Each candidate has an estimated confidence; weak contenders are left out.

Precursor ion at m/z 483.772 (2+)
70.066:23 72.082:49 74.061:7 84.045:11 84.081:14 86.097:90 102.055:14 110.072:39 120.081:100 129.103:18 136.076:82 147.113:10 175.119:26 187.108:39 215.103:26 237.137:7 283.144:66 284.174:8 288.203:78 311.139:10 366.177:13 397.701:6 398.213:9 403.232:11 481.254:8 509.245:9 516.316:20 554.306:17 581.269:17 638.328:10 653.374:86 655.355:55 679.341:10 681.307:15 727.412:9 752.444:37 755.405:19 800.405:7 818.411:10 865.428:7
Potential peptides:
* DVVHLDLR, probability 99%
PTMs: none; Calculated monoisotopic mass: 965.5294 Da; Backbone bonds with an ion: 6 of 7; Observed mass: 965.529 Da; Order not shown by the fragments: D1-V2
Interpreted peaks: 86.097 imm. L/I, 653.374 y5, 288.203 y2, 72.082 imm. V, 187.108 a2, 110.072 imm. H, 752.444 y6, 175.119 y1, 215.103 b2, 516.316 y4, 366.177 int(HLD), 403.232 y3, 679.341 b6, 237.137 int(VH)

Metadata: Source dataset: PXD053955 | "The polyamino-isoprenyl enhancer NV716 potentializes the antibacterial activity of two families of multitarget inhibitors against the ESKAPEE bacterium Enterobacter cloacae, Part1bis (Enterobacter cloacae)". Organism of origin: Enterobacter cloacae. Sample details: strain: ATCC 23355; material: cell lysate; extract: streptavidin enrichment of click-labelled proteins. For digestion, trypsin was used. Analysis was carried out on Q Exactive Plus. Multiply charged fragments may be listed at their singly charged m/z, since the data were charge-deconvoluted.